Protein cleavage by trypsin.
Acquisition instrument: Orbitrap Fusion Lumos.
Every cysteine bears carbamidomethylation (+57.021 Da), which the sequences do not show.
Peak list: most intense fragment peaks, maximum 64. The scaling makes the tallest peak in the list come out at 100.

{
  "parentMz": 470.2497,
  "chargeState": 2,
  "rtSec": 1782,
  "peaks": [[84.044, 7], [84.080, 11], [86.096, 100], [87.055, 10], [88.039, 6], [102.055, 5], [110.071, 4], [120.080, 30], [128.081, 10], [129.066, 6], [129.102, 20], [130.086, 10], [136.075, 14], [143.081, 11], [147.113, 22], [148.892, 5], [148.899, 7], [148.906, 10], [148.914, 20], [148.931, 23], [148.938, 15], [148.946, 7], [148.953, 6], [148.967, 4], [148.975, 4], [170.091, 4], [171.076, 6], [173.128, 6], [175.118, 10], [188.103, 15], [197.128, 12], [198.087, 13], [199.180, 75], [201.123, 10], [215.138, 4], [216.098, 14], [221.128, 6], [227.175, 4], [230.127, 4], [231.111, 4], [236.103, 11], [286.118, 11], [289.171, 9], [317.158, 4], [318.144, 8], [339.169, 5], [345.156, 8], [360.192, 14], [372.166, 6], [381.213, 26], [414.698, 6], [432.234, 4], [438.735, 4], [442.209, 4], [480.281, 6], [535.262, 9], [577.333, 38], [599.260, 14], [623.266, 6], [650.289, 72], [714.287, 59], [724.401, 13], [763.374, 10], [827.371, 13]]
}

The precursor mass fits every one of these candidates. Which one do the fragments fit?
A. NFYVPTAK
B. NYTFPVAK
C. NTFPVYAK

Selected: C, NTFPVYAK. Counting the matched b and y ions gives 1 for A, 1 for B and 7 for C.

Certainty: secure, 99%
Peak identities: 147.11 [y(1)] | 381.21 [y(3)] | 480.28 [y(4)] | 577.33 [y(5)] | 289.17 [y(5)^2] | 724.40 [y(6)] | 216.10 [b(2)] | 129.10 [y(1)-H2O] | 130.09 [y(1)-NH3] | 201.12 [y(2)-NH3] | 198.09 [b(2)-H2O] | 345.16 [b(3)-H2O] | 442.21 [b(4)-H2O] | 87.06 [a(1)] | 188.10 [a(2)] | 360.19 [internal-PVY] | 84.08 [imm. K-NH3] | 120.08 [imm. F] | 136.08 [imm. Y]